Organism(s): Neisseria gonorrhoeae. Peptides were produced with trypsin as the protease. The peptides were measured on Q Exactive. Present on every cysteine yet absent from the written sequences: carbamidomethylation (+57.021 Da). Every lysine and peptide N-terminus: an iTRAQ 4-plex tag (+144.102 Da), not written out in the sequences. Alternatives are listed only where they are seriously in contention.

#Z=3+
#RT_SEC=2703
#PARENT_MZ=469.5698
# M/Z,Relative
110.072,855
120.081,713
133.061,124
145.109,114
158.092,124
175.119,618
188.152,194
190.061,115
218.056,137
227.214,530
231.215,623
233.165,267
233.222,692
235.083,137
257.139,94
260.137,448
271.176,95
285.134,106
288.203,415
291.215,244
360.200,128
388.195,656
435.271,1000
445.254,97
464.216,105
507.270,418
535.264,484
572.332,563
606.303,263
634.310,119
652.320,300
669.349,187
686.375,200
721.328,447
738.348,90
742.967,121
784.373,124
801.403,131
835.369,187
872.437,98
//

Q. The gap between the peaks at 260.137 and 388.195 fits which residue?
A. Spacing 128.058 -> glutamine (Q), residue mass 128.059.

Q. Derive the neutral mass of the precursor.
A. 1405.688 Da. Working: subtract the proton mass 1.00728 from the m/z, then multiply by 3.

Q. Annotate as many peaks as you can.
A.
- y3, 435.27
- H immonium, 110.07
- F immonium, 120.08
- b2, 388.20
- y1, 175.12
- y4, 572.33
- b3, 535.26
- b1, 260.14
- b5, 721.33
- a3, 507.27
- y2, 288.20
- b4, 606.30
- y5, 686.38
- b6, 835.37
- y5-NH3, 669.35
- y6, 801.40
- a2, 360.20
- y1-NH3, 158.09
- y6-NH3, 784.37
- tag ion, 145.11
- internal HF, 285.13
- y7, 872.44
- y2-NH3, 271.18
- internal HF-CO, 257.14

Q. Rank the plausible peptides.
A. DQFADNHFIR
How sure: 99%
Could also be: n/a

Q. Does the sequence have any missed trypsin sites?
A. No missed cleavages.

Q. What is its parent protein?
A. Glutamine--tRNA ligase (glnS, Q5F7G0), residues 5 to 14.